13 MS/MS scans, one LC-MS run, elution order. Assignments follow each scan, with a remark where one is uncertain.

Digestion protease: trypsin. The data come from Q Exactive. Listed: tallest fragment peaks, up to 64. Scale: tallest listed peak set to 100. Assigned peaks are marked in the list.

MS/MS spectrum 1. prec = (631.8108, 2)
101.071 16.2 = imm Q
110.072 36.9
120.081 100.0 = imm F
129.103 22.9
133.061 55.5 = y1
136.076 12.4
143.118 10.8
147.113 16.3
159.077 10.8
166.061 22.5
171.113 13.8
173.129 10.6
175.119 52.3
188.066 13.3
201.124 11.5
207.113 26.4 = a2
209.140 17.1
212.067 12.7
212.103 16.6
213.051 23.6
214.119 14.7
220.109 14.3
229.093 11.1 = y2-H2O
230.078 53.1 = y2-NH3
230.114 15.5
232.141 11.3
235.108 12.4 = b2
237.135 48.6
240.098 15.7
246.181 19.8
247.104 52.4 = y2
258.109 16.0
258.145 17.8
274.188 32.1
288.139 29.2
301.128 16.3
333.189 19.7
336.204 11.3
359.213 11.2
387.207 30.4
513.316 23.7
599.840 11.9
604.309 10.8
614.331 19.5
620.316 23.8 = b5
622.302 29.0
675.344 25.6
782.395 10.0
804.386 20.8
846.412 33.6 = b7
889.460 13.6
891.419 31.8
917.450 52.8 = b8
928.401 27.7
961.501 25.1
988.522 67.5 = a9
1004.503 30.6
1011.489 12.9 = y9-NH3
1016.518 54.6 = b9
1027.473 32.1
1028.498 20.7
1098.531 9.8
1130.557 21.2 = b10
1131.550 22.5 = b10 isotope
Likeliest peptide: FSTQRPEAVNN
Certainty: confident, 99%
Alternative assignments: n/a
Chemical formula: C53H83N17O19 | Bonds covered: 6 of 10 | Neutral mass: 1261.607 Da

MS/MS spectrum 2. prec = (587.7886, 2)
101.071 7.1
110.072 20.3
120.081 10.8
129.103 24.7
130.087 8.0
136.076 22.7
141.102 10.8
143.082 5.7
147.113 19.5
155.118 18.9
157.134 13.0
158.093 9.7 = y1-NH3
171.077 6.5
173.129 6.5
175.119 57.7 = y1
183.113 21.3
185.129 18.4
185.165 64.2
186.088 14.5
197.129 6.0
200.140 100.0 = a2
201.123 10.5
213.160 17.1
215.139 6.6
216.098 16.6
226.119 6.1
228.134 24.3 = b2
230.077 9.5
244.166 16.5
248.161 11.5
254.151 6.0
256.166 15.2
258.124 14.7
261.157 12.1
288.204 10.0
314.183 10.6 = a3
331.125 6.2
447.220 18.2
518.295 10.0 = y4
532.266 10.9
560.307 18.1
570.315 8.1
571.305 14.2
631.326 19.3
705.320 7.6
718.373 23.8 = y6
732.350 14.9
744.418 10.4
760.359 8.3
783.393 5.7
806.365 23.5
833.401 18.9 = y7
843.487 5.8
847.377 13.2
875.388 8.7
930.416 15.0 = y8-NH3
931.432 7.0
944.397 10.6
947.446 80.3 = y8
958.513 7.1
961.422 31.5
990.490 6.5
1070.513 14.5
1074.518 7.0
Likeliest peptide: NINDEATIER
Certainty: confident, 99%
Alternative assignments: n/a
Chemical formula: C47H79N15O20 | Bonds covered: 5 of 9 | Neutral mass: 1173.563 Da

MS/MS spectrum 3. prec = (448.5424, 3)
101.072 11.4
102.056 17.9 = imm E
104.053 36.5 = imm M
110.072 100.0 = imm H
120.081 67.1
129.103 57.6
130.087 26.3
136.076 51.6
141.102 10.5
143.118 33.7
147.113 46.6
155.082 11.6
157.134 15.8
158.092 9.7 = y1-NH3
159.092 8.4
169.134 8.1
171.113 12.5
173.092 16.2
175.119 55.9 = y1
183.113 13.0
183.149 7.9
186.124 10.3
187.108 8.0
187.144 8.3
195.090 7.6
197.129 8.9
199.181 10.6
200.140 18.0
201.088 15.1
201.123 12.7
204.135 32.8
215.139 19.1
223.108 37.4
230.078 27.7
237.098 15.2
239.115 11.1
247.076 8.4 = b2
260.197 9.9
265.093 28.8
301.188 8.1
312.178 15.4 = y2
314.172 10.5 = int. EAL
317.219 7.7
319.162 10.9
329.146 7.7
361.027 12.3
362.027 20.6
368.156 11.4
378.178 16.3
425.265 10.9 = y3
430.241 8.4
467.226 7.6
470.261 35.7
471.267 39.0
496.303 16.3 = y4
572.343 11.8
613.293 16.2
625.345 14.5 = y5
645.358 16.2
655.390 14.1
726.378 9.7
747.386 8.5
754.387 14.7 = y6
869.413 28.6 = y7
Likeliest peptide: MDNIDEEALHR selected as M+1
Certainty: confident, 99%
Alternative assignments: n/a
Chemical formula: C54H87N17O21S | Bonds covered: 8 of 10 | Neutral mass: 1342.605 Da (M+1 peak)

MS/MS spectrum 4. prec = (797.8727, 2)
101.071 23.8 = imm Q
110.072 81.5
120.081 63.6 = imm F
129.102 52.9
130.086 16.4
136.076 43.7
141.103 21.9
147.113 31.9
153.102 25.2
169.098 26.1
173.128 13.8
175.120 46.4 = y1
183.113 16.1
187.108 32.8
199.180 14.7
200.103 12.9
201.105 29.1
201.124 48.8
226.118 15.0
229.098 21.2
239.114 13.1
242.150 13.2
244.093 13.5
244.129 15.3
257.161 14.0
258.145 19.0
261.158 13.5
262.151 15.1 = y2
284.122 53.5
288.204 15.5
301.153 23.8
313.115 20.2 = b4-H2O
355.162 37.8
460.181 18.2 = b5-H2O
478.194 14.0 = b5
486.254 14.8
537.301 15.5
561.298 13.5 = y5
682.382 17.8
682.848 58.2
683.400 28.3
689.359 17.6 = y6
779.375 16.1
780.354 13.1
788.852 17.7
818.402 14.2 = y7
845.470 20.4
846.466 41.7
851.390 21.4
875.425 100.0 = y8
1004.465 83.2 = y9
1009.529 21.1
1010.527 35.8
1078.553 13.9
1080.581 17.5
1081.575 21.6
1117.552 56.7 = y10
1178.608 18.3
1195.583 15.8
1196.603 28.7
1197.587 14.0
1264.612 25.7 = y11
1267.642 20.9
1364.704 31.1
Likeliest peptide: GGSEFLEGEQAEVSR
Certainty: confident, 98%
Alternative assignments: n/a
Chemical formula: C66H103N19O27 | Bonds covered: 9 of 14 | Neutral mass: 1593.731 Da

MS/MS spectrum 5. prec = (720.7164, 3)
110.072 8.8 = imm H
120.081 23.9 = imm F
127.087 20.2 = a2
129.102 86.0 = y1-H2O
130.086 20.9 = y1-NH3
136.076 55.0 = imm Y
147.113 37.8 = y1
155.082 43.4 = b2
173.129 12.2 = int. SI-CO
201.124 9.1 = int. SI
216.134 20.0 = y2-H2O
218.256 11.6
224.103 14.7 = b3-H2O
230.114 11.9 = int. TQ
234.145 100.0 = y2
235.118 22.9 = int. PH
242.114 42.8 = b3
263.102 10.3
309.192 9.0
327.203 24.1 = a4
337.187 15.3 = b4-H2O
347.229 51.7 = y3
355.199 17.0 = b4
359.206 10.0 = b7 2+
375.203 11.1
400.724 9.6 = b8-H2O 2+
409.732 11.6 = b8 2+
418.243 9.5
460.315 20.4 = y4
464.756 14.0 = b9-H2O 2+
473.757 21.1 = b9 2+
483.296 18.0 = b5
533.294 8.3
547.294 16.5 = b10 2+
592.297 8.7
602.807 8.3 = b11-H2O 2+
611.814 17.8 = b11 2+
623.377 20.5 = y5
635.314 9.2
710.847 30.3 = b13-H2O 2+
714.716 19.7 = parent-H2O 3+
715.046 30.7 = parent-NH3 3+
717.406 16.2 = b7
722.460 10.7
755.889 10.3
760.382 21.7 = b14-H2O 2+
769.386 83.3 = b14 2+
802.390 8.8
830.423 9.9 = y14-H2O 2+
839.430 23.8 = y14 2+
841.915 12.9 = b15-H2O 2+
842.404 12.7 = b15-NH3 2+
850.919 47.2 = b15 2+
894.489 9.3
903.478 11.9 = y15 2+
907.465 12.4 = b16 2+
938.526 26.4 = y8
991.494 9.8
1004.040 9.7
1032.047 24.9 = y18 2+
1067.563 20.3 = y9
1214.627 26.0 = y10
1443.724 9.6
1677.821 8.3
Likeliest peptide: PGSIKPHTQFESEVYILSK
Certainty: confident, 99%
Alternative assignments: n/a
Chemical formula: C99H154N24O30 | Bonds covered: 15 of 18 | Neutral mass: 2159.127 Da

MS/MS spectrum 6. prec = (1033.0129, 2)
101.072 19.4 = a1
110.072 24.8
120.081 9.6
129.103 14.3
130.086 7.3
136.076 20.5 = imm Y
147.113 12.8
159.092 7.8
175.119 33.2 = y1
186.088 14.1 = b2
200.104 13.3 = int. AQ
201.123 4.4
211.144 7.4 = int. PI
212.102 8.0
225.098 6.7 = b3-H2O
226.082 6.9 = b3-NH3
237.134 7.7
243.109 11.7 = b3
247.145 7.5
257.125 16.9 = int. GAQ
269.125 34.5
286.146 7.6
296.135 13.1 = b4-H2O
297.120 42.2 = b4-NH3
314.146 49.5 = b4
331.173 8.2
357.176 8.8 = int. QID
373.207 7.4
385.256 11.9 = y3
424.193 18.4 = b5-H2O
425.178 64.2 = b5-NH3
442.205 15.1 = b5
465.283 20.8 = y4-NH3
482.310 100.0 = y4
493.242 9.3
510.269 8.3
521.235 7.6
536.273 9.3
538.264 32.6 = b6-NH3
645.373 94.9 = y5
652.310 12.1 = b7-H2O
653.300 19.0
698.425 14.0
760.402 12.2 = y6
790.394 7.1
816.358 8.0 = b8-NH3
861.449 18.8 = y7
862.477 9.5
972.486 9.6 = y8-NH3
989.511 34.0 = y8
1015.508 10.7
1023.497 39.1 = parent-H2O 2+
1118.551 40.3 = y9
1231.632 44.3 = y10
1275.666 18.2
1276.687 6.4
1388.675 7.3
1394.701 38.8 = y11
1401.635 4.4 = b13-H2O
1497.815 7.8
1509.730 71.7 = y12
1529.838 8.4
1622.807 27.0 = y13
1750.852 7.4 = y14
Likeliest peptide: QGGAQIDYLEQTDYPPIR selected as M+1
Certainty: tentative, 50%
Alternative assignments: QGGAQIDYLEQTDYPPLR selected as M+1 [tentative, 50%]
Leucine and isoleucine cannot be told apart here.
Neutral mass: 2064.011 Da (M+1 peak)

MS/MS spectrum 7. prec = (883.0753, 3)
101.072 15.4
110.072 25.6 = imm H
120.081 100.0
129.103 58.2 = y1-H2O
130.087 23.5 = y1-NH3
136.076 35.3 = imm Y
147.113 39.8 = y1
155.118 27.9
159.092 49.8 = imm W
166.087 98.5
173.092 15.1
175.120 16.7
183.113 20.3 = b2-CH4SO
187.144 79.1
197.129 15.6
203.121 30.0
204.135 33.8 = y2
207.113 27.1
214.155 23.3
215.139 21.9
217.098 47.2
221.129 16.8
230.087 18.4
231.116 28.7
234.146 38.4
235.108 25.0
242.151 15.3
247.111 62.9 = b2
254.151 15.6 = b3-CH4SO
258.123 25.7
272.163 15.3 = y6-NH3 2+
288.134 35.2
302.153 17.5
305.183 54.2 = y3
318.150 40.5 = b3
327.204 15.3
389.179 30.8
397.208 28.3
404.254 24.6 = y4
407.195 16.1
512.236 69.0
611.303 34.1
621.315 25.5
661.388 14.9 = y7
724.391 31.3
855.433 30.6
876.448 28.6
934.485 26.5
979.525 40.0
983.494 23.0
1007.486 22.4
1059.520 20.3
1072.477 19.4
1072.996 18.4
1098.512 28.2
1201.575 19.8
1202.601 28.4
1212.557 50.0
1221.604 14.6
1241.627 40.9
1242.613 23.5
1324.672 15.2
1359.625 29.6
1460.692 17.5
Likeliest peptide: VM[Oxidation]AWMMDTYSMNHGTTITGVVTGK
Certainty: leaning, 65%
Alternative assignments: VMAWMMDTYSM[Oxidation]NHGTTITGVVTGK [doubtful, 10%]; VMAWM[Oxidation]MDTYSMNHGTTITGVVTGK [doubtful, 10%]; VMAWMM[Oxidation]DTYSMNHGTTITGVVTGK [doubtful, 5%]
Same sequence; the site is what is uncertain.
Neutral mass: 2646.204 Da

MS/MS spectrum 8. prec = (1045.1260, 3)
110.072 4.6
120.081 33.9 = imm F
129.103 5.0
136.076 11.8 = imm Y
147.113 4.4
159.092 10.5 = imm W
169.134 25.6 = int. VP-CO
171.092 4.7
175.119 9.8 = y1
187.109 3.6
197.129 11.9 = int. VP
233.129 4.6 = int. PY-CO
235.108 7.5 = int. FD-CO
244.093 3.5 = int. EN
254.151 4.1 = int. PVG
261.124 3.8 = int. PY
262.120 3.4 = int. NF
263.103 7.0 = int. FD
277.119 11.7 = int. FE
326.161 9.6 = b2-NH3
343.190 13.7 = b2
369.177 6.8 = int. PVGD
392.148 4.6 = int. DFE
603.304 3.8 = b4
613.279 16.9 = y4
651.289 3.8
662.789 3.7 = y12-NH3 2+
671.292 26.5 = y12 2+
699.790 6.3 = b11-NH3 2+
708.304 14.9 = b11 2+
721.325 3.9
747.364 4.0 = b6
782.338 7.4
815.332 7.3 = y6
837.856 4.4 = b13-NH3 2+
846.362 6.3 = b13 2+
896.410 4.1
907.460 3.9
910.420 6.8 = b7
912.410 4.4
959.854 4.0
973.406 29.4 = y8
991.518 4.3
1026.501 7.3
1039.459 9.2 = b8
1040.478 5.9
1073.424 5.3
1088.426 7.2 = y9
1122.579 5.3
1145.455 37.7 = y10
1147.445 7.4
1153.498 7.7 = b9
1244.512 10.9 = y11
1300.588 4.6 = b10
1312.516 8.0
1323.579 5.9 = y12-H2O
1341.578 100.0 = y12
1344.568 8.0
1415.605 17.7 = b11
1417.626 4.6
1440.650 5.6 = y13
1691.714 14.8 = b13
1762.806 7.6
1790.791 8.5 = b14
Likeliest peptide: WRPYSGYENFDFEVPVGDGTSDC[Propionamide]YTR selected as M+2
Certainty: confident, 99%
Alternative assignments: n/a
Chemical formula: C140H191N35O46S | Bonds covered: 17 of 25 | Neutral mass: 3132.356 Da (M+2 peak)

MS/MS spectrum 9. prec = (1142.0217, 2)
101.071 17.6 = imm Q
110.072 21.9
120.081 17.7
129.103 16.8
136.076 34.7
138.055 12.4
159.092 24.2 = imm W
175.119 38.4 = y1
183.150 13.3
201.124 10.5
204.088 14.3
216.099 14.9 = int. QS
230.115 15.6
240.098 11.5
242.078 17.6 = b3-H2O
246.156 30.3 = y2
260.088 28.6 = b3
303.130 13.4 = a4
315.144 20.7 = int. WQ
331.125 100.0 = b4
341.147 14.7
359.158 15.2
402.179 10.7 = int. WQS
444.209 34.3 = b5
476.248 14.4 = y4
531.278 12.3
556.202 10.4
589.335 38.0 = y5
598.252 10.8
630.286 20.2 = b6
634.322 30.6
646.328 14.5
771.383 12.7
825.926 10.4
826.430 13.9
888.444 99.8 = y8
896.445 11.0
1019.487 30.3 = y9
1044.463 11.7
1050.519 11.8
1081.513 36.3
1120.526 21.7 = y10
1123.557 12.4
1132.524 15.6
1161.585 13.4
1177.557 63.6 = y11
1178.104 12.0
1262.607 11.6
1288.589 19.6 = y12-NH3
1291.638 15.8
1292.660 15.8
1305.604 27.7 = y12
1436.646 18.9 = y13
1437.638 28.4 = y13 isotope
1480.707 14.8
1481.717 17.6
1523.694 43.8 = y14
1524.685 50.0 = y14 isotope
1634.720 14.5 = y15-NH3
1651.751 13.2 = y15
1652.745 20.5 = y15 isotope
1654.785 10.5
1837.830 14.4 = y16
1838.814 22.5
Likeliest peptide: DSGAIWQSMQGTMPSDLTEAR selected as M+2
Certainty: confident, 99%
Alternative assignments: n/a
Chemical formula: C94H149N27O35S2 | Bonds covered: 15 of 20 | Neutral mass: 2282.029 Da (M+2 peak)

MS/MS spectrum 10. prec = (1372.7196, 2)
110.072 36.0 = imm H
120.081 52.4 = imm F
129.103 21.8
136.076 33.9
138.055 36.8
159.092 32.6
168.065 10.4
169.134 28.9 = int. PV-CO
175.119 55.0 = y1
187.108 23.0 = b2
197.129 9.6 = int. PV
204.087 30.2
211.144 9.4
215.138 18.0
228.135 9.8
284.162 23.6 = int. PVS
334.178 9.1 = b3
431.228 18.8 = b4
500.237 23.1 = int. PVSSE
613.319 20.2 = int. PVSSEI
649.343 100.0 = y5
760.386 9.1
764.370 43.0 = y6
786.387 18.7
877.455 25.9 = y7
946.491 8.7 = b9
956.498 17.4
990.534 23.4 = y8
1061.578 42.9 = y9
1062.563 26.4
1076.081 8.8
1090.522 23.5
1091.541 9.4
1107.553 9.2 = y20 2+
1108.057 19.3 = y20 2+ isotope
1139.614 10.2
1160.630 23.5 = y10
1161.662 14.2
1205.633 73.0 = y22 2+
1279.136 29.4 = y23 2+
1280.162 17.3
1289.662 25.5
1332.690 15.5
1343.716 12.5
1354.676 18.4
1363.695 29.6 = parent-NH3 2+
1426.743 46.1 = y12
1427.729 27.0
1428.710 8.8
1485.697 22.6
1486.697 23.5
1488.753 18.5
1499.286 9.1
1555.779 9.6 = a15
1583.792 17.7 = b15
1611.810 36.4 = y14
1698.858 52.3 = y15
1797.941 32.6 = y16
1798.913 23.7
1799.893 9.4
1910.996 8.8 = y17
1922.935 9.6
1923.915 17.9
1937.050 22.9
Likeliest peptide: SVFPVSSEIVSGQHEVALIDAQFQR selected as M+1
Certainty: fairly confident, 90%
Alternative assignments: n/a
Chemical formula: C122H191N33O39 | Bonds covered: 16 of 24 | Neutral mass: 2743.425 Da (M+1 peak)

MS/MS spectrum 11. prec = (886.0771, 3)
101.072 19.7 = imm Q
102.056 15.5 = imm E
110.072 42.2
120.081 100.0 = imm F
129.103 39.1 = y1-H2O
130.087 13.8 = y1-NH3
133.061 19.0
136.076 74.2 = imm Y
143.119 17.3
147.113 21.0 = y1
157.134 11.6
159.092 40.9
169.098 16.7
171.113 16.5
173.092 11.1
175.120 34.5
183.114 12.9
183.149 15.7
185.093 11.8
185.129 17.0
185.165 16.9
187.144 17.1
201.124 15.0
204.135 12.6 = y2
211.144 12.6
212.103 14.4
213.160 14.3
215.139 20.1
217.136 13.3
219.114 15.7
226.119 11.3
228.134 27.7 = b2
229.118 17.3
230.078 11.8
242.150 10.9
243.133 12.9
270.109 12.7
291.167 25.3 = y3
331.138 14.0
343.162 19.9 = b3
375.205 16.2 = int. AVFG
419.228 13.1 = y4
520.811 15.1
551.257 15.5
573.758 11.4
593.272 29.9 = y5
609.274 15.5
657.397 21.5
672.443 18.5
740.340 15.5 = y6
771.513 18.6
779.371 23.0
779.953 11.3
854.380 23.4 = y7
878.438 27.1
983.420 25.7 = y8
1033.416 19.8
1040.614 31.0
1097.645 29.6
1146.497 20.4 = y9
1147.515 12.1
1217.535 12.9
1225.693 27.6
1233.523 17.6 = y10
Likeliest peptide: LNDTAFAVFGLGDTSYENFC[Propionamide]QSGK selected as M+1
Certainty: confident, 99%
Alternative assignments: n/a
Chemical formula: C117H171N29O40S | Bonds covered: 12 of 23 | Neutral mass: 2655.209 Da (M+1 peak)

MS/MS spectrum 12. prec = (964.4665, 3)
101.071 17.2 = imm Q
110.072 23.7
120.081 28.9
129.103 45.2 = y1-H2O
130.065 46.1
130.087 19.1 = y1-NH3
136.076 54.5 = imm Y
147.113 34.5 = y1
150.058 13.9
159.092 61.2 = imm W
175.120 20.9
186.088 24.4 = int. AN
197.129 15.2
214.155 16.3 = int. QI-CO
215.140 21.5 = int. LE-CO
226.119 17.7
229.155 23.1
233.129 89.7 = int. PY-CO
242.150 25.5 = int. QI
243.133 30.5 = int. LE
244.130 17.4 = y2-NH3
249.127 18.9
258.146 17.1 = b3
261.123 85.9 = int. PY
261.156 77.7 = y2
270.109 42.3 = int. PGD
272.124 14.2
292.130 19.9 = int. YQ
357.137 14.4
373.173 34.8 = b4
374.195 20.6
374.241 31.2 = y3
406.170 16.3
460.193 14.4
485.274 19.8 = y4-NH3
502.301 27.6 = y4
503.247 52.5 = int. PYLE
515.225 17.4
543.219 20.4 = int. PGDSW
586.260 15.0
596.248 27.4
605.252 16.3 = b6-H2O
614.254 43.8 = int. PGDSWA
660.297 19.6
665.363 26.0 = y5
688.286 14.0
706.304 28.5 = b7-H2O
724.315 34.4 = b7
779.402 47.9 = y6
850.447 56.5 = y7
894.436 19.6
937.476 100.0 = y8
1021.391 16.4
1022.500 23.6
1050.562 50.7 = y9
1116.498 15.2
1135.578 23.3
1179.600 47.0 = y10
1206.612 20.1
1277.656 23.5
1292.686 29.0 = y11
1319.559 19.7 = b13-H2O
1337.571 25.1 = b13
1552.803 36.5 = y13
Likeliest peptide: SGLDSYTPGDSWAPYLELSANYQINK selected as M+2
Certainty: doubtful, 35%
Alternative assignments: SGLDSYTPGDSWAPYIELSANYQINK selected as M+2 [doubtful, 30%]; SGLDSYTPGDSWAPYLELSANYQLNK selected as M+2 [doubtful, 30%]
Leucine and isoleucine cannot be told apart here.
Neutral mass: 2890.378 Da (M+2 peak)

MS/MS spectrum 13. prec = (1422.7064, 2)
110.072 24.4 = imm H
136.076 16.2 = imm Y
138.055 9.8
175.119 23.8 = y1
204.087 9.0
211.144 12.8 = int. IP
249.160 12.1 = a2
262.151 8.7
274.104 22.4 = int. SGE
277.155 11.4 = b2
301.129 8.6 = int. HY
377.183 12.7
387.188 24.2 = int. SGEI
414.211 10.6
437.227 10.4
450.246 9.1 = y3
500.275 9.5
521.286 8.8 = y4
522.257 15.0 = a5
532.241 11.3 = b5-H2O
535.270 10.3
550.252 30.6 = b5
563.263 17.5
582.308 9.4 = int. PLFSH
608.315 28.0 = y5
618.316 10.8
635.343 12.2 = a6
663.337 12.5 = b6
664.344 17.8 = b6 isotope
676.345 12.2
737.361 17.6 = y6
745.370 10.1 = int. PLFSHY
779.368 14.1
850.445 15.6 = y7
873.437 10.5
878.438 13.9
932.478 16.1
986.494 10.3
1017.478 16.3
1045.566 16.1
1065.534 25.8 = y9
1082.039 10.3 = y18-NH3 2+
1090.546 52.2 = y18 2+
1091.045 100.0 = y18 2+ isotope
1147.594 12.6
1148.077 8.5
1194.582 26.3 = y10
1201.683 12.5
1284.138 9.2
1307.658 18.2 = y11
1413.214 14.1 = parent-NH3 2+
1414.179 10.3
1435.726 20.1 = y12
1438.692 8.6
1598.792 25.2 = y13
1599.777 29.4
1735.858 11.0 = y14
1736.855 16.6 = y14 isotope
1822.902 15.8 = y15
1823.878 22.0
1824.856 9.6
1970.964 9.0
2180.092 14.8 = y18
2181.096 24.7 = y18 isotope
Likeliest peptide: LYSGEIPLFSHYQIESQIESAFQR selected as M+2
Certainty: confident, 98%
Alternative assignments: n/a
Chemical formula: C130H192N32O40 | Bonds covered: 16 of 23 | Neutral mass: 2843.398 Da (M+2 peak)